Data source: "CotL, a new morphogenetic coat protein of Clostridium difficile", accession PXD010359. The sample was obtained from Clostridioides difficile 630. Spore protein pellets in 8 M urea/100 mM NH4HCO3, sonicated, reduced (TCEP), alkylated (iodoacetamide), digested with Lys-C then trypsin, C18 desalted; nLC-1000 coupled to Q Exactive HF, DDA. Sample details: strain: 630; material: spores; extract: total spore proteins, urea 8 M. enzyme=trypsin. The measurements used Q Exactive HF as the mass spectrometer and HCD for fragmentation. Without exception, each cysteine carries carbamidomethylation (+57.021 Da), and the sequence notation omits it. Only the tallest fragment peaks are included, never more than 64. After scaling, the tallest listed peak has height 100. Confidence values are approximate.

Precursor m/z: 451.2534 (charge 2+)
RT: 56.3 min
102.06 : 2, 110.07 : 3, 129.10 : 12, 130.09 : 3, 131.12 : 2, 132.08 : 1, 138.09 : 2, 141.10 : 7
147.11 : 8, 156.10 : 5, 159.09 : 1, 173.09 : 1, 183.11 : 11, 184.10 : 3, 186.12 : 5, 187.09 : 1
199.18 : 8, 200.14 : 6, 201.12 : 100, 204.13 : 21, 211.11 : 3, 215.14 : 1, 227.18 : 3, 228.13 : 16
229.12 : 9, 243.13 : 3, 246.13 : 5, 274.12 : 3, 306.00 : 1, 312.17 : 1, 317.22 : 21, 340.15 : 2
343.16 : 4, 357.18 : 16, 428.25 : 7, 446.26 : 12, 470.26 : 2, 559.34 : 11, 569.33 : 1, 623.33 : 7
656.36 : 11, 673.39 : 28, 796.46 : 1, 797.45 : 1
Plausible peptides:
- DLNLEIGK [very high, 99%]
Calculated mass: 900.4916 Da
Precursor error: +0.7 ppm
Backbone bonds with an ion: 6 of 7
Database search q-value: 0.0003
Protein: Multifunctional fusion protein (gcvTPA, Q186L1)
Protein positions: 416-423
Organism: Clostridioides difficile
Order not shown by the fragments: D1-L2
Fragment assignments: 147.11 is y1, 204.13 is y2, 317.22 is y3, 446.26 is y4, 559.34 is y5, 673.39 is y6, 229.12 is b2, 343.16 is b3, 129.10 is y1-18, 130.09 is y1-17, 186.12 is y2-18, 428.25 is y4-18, 656.36 is y6-17, 211.11 is b2-18, 201.12 is a2, 200.14 is internal LN-28, 215.14 is internal LE-28, 228.13 is internal LN, 243.13 is internal LE, 357.18 is internal NLE, 470.26 is internal LNLE, 102.06 is imm E